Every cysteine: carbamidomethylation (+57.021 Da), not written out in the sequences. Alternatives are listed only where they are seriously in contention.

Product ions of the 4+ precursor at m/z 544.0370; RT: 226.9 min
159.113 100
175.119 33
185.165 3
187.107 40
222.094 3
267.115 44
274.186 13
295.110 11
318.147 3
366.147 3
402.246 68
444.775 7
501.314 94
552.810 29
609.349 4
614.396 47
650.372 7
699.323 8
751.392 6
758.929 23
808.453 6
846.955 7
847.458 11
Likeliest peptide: SVMYAMAVHQLAEQLVQVR, probability 0.90
Modifications: none
Chemical formula: C95H157N27O27S2
Monoisotopic mass: 2172.1184 Da
Precursor mass error: +0.2 ppm
Share of listed intensity explained: 83%
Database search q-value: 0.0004
From protein: Membrane-bound lytic murein transglycosylase B (mltB, Q88DM0)
Location: 327-345
Organism: Pseudomonas putida
Stretches of unproven order: S1-V2, A5-Q14
Peak annotations: [(159.113, "a2"), (175.119, "y1"), (187.107, "b2"), (267.115, "MY-CO internal"), (274.186, "y2"), (295.110, "MY internal"), (318.147, "b3"), (366.147, "MYA internal"), (402.246, "y3"), (501.314, "y4"), (614.396, "y5"), (846.955, "y15²⁺"), (847.458, "y15²⁺ isotope")]

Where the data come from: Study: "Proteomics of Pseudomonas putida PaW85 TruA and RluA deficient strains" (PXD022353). Source species: Pseudomonas putida KT2440. Conditions of this sample: strain: PaW85 (KT2440 isogenic); material: whole cells; genotype: wild type; medium: M9 glucose + casamino acids; time: mid-log phase. The peptides come from proteins digested with trypsin. Instrument: LTQ Orbitrap XL.